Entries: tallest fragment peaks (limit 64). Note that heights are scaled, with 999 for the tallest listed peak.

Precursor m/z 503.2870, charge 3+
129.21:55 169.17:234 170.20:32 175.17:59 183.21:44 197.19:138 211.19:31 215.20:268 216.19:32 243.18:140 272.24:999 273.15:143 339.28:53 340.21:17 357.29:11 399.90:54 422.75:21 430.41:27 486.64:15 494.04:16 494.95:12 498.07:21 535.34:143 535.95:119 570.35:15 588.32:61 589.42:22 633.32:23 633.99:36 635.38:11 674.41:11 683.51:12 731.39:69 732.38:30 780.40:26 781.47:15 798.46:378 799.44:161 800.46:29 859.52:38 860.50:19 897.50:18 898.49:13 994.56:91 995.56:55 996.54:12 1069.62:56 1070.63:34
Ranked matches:
1) LEPVPLKGSSLDPR 0.99
Modifications: none
Theoretical neutral mass: 1506.8406 Da
Protein: Protein flightless-1 homolog (Flii, Q9JJ28)
Taxon: Mus musculus
Observed mass: 1506.839 Da
Peak assignments: 175.17 y1, 215.20 a2, 243.18 b2, 272.24 y2, 430.41 y8 2+, 535.34 y10 2+, 633.32 y12 2+, 674.41 y6, 731.39 y7, 732.38 y7 isotope, 859.52 y8, 860.50 y8 isotope, 1069.62 y10, 1070.63 y10 isotope

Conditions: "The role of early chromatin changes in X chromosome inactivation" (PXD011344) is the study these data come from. Species: Mus musculus. Experimental condition: strain: TX1072 female embryonic stem cell line or derived clone; material: embryonic stem cell nuclear extract; extract: anti-FLAG immunoprecipitation, on-bead digest. Proteolytic enzyme: trypsin. Fragmentation: HCD; instrument: Orbitrap Fusion. Low-resolution MS/MS; allow 0.5 m/z on fragment masses.